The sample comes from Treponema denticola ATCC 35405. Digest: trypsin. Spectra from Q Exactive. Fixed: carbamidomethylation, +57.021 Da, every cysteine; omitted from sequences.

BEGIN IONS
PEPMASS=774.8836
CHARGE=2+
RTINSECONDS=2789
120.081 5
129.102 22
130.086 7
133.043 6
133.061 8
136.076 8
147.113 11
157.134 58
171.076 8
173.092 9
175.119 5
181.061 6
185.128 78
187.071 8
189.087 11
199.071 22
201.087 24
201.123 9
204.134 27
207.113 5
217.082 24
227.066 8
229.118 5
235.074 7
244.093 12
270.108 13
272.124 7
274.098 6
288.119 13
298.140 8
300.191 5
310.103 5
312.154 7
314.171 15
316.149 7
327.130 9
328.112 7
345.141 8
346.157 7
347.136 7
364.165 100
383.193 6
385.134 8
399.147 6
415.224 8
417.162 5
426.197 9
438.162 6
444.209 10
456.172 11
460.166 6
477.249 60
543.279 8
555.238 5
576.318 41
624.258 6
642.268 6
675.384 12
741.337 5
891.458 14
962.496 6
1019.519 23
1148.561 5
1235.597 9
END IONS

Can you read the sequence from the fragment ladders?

Precursor m/z 774.8836, charge 2+, neutral mass 1547.753 Da.

With water plus a proton (19.018) as the starting point, the y ladder from the C-terminus reads:
y1 147.113: +128.095 = K
y2 204.134: +57.021 = G
y3 364.165: +160.031 = C(+57.02)
y4 477.249: +113.084 = L/I
y5 576.318: +99.069 = V
y6 675.384: +99.066 = V
y8 891.458: +216.074 = perhaps D + T, or E + S (order unknown)
y9 962.496: +71.038 = A
y10 1019.519: +57.023 = G
y11 1148.561: +129.042 = E
y12 1235.597: +87.036 = S
Between the last y ion and the whole peptide (MH+): 313.16 = a gap of unknown composition

b ladder as read from the N-terminus, with a proton (1.007) as the base:
b2 185.128: +184.121 = perhaps A + L/I (order unknown)
b3 314.171: +129.043 = E

These steps get as far as <gap 184.121>ESEGA<gap 216.074>VVLCGK, leaving the gaps open. Read L as L or I.

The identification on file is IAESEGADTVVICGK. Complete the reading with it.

184.121 = IA (calculated 184.121)
216.074 = DT (calculated 216.075)
Its calculated mass is 1547.750 Da, and the precursor gives 1547.753.

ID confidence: high
Ions assigned: 129.102 is y1-H2O, 130.086 is y1-NH3, 133.043 is imm C(cam), 147.113 is y1, 157.134 is a2, 173.092 is int AE-CO, 185.128 is b2, 187.071 is int EG, 189.087 is int ES-CO, 199.071 is int ES-H2O, 201.087 is int AE, 201.123 is int TV, 204.134 is y2, 217.082 is int ES, 244.093 is int GAD, 270.108 is int AES-H2O, 288.119 is int AES, 298.140 is int DTV-H2O, 300.191 is int TVV, 314.171 is b3, 316.149 is int DTV, 345.141 is int SEGA, 347.136 is y3-NH3, 364.165 is y3, 383.193 is b4-H2O, 417.162 is int AESE, 477.249 is y4, 576.318 is y5, 675.384 is y6, 891.458 is y8, 962.496 is y9, 1019.519 is y10, 1148.561 is y11, 1235.597 is y12